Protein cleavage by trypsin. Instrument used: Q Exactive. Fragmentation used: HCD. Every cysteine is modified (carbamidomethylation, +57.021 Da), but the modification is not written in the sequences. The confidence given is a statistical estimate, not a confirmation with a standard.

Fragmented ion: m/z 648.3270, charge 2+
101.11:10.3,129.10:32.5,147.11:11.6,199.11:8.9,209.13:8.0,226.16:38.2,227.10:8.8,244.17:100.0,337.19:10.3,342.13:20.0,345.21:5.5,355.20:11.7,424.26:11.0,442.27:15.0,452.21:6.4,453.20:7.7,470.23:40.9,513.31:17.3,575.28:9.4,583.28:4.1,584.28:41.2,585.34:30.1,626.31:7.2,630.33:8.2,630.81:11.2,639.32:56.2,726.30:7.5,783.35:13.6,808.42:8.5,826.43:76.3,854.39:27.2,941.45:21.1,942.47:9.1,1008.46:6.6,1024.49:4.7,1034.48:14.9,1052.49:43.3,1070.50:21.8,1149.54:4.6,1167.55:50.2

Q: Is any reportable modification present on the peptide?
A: No, there is none to report.

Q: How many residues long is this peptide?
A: Number of residues: 12.

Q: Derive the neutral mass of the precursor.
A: The m/z less the proton mass (1.00728), all multiplied by 2, is 1294.639 Da.

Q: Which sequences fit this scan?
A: KPEDPSEAPTPK
Chance of being right: 0.99

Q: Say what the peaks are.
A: a1 (101.11); y1-H2O (129.10); y1 (147.11); internal-PT (199.11); b2-NH3 (209.13); b2 (226.16); internal-PE (227.10); y2 (244.17); b3-H2O (337.19); internal-PED (342.13); y3 (345.21); b3 (355.20); y4-H2O (424.26); y4 (442.27); b4-H2O (452.21); b4-NH3 (453.20); b4 (470.23); y5 (513.31); b11^2+ (575.28); internal-PSEAPT (583.28); y11^2+ (584.28); prec-H2O^2+ (639.32); b7 (783.35); y8-H2O (808.42); y8 (826.43); b8 (854.39); y9 (941.45); a10 (1024.49); b10-H2O (1034.48); b10 (1052.49); y10 (1070.50); b11 (1149.54); y11 (1167.55)

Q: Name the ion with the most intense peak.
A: The annotation at m/z 244.17 is y2, which stands for the last 2 residues (PK), charge 1+.

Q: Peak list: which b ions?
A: b2, b3, b4, b7, b8, b10 and b11.